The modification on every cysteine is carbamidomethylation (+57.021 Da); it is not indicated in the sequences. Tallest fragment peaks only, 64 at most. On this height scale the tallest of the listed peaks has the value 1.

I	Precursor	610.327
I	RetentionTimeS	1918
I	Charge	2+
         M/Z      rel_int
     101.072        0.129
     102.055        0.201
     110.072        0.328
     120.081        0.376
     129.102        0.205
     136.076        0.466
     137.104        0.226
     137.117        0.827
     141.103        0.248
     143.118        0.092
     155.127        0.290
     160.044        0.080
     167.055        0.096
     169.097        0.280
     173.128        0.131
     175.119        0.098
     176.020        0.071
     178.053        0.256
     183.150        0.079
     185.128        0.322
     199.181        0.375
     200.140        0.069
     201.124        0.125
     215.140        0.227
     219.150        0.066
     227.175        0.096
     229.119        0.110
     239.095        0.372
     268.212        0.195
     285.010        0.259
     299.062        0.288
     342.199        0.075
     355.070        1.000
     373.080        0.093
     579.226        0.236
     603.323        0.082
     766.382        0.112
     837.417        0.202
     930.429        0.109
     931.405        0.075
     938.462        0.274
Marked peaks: 175.12 y1+, 603.32 y5+, 766.38 y6+, 837.42 y7+, 938.46 y8+, 169.10 b2+, 141.10 a2+, 101.07 imm(Q), 136.08 imm(Y)
Assignment: APITAYAQQTR (confidence 65%); or APLTAYAQQTR (confidence 35%)
Precursor neutral mass: 1218.639 Da

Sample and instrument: Sample conditions: organism: Homo sapiens; hepatitis C virus; strain: Huh7.5; material: cell lysate streptavidin pull-down; extract: biotinylated proteins, streptavidin enrichment, in-gel trypsin digest. Enzyme: trypsin. The mass spectrometer used was Q Exactive, with HCD as the fragmentation method.